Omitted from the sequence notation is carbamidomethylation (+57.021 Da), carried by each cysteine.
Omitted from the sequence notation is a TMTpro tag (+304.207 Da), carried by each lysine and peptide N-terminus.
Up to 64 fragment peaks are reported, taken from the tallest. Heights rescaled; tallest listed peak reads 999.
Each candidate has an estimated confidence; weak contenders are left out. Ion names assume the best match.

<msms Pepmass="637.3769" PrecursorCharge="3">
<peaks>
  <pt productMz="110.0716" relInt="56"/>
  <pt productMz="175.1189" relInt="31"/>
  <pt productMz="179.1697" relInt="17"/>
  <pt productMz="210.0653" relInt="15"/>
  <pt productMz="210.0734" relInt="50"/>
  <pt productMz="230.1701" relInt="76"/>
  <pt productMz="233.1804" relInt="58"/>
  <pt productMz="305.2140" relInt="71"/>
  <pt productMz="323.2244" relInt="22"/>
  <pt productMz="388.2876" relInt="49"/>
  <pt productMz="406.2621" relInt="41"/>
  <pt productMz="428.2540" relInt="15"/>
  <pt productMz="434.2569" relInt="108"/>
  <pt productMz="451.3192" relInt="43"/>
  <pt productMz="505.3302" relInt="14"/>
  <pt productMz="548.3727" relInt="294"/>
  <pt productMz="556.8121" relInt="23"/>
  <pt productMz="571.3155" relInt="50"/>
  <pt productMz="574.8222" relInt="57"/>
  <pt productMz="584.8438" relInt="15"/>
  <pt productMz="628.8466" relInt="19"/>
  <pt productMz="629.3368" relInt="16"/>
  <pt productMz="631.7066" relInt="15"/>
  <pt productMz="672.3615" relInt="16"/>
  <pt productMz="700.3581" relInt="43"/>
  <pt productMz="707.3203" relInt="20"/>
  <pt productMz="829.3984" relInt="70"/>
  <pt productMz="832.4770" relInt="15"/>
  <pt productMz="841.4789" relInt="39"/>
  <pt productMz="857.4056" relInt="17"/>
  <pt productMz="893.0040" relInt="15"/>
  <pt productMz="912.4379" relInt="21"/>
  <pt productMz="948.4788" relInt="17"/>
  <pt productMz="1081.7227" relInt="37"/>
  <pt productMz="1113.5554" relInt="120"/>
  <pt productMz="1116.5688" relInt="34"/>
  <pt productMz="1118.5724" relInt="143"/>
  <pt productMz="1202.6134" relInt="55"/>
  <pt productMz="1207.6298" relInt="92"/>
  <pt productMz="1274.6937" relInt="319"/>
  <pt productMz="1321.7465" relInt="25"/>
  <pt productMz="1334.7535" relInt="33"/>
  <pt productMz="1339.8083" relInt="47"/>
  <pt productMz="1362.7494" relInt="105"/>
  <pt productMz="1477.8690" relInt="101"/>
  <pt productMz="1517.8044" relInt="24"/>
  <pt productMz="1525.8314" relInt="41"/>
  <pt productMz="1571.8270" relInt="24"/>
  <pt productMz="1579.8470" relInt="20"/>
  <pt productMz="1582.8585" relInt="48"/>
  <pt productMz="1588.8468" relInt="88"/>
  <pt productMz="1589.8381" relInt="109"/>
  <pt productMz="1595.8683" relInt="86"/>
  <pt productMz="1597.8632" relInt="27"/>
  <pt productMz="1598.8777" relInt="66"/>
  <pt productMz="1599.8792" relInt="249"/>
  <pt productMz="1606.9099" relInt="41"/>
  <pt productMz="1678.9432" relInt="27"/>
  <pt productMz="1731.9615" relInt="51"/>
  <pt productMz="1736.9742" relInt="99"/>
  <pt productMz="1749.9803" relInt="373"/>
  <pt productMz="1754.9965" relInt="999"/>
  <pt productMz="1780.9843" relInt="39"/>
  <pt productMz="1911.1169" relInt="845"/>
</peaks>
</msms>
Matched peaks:
Imm-H: 110.0716
intact tag: 305.2140
a1: 406.2621
b1: 434.2569
y1: 451.3192
y2: 548.3727
b2: 571.3155
p-17^3+: 631.7066
a3: 672.3615
b3: 700.3581
b4: 829.3984
b5-18: 912.4379
y4: 1081.7227
a6: 1334.7535
y6: 1339.8083
b6: 1362.7494
First choice: EHEETKPK, near certain
Monoisotopic mass: 1909.1091 Da | Precursor error: -0.1 ppm | Explained intensity: 18% | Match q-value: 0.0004 | Protein: Supervillin isoform X1 (SVIL, A0A9F5IXR4) | Protein positions: 1015-1022 | Taxon: Python bivittatus | Neutral mass: 1909.109 Da | Stretches of unproven order: T5-K6

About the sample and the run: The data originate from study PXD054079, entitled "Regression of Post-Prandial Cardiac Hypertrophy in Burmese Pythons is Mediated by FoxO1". Sample species: Python bivittatus. The study asks how post-prandial cardiac hypertrophy in Burmese pythons regresses during fasting after a meal. Python ventricular tissue from several feeding timepoints (2 pythons per timepoint, 2 preparations per ventricle) was profiled by TMT-based proteomics alongside transcriptomics, and FoxO1 function was tested in cultured cardiomyocytes treated with post-fed python plasma. Conditions of this sample: material: heart ventricle tissue; mixed: pooled feeding timepoints (TMT multiplex). The digest was prepared with trypsin. Tandem mass spectra were obtained on Q Exactive HF-X. Peaks come from MaxQuant's processed lists, in which most multiply charged fragments are given as 1+.